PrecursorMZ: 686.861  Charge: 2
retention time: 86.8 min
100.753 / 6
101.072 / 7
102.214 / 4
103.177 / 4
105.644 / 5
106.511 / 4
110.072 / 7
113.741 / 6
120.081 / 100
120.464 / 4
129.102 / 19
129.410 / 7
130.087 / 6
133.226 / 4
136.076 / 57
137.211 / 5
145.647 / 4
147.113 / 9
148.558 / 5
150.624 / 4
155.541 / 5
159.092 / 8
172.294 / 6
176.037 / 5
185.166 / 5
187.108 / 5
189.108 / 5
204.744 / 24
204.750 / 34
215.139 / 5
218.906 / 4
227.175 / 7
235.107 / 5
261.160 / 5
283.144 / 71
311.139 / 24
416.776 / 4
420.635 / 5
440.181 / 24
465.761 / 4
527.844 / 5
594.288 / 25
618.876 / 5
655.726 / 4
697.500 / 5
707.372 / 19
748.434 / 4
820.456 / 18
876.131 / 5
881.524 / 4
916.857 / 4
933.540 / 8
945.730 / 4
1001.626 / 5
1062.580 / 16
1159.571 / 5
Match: FYEILLGDQFK
Confidence: 99%
Mods: none | Molecular formula: C67H97N13O18 | Explained intensity: 62% | Cleavages seen: 6 of 10 | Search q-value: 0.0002 | Measured neutral mass: 1371.707 Da
Peak labels:
| m/z | ion |
|---|---|
| 101.072 | imm. Q |
| 120.081 | imm. F |
| 129.102 | y1-H2O |
| 130.087 | y1-NH3 |
| 136.076 | imm. Y |
| 147.113 | y1 |
| 227.175 | int(IL) |
| 283.144 | a2 |
| 311.139 | b2 |
| 440.181 | b3 |
| 594.288 | y5 |
| 707.372 | y6 |
| 820.456 | y7 |
| 933.540 | y8 |
| 1062.580 | y9 |

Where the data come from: The sample was digested using trypsin. Instrument | Q Exactive.